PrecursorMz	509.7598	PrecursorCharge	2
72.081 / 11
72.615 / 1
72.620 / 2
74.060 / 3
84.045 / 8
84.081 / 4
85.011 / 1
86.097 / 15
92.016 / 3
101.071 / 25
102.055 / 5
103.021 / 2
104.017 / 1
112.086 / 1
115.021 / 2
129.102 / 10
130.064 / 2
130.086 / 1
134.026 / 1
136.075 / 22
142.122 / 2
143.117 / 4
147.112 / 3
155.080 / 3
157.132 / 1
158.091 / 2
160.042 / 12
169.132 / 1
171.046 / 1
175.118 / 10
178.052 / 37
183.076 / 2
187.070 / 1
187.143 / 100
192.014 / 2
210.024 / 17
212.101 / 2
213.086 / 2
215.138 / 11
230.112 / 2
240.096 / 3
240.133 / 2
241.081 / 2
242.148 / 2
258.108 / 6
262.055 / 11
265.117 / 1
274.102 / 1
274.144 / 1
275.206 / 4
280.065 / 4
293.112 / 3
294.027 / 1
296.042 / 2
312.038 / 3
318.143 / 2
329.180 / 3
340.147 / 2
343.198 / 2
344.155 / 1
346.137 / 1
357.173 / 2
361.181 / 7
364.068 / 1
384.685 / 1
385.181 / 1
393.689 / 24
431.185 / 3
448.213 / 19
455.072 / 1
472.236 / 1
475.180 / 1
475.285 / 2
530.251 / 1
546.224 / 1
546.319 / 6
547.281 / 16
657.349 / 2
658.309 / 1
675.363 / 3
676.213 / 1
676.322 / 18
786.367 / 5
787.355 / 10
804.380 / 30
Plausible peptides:
1. TIQEVSGER (almost certain, 99%)
Mods: none | Chemical formula: C41H71N13O17 | Theoretical neutral mass: 1017.5091 Da | Explained intensity: 63% | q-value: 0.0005 | Species: Nitrospira moscoviensis | Measured neutral mass: 1017.505 Da
Peak annotations:
* 72.08 = imm V
* 74.06 = a1
* 84.05 = imm E-H2O
* 86.10 = imm L/I
* 101.07 = imm Q
* 102.06 = imm E
* 112.09 = imm R-NH3
* 158.09 = y1-NH3
* 175.12 = y1
* 187.07 = int(GE)
* 187.14 = a2
* 215.14 = b2
* 230.11 = int(QE-CO)
* 240.10 = int(QE-H2O)
* 242.15 = int(IQ)
* 258.11 = int(QE)
* 274.10 = int(SGE)
* 274.14 = y5^2
* 343.20 = b3
* 344.16 = y3-NH3
* 357.17 = int(QEV)
* 361.18 = y3
* 393.69 = y7-H2O^2
* 431.19 = y4-NH3
* 448.21 = y4
* 472.24 = b4
* 530.25 = y5-NH3
* 547.28 = y5
* 658.31 = y6-H2O
* 676.32 = y6
* 786.37 = y7-H2O
* 787.36 = y7-NH3
* 804.38 = y7

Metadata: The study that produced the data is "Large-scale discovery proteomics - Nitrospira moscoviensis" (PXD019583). Organism: Nitrospira moscoviensis. Sample details: run type: fraction series; strain: M-1; genome: NZ_CP011801.1; material: cells; medium: NOB mineral salts medium with nitrite; setting: membrane bioreactor, steady state; extract: soluble protein fraction, high pH reversed-phase fractionated; fraction: high pH fraction 1. Enzyme used for proteolysis: trypsin. What were the spectra measured on? Q Exactive.